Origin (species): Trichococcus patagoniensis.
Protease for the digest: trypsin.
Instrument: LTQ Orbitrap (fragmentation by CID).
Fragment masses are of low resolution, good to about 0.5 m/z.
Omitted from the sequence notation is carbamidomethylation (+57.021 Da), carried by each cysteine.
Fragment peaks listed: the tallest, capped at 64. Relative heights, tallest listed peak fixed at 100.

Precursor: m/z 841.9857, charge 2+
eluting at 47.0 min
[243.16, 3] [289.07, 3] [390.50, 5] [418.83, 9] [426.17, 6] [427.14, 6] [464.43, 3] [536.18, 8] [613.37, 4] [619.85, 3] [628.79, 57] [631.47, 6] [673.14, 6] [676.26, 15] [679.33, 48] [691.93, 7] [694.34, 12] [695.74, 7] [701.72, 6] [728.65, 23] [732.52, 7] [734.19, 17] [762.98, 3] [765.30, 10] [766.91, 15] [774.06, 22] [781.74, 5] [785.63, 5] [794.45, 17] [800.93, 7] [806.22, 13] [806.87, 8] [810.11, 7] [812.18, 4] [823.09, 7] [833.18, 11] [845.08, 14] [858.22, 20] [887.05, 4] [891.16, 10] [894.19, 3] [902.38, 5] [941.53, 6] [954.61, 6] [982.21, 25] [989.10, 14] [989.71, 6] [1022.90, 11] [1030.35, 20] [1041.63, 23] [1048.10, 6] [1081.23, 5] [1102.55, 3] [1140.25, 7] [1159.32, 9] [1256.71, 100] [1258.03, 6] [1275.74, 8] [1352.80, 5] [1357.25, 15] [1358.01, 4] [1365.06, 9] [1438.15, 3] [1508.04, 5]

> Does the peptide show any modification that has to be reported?
No modifications to list.

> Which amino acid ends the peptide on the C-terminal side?
R, arginine.

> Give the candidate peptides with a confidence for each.
LLVTPGISGLWQVSGR
Confidence: almost certain, 99%

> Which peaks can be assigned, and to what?
845.08 → y7
902.38 → y8 +G
989.10 → y9 +S
1159.32 → y11 +GI
1256.71 → y12 +P
628.79 → y12++
1357.25 → y13 +T
679.33 → y13++
728.65 → y14++ +V
427.14 → b4
694.34 → b7 +PGI
676.26 → b7-H2O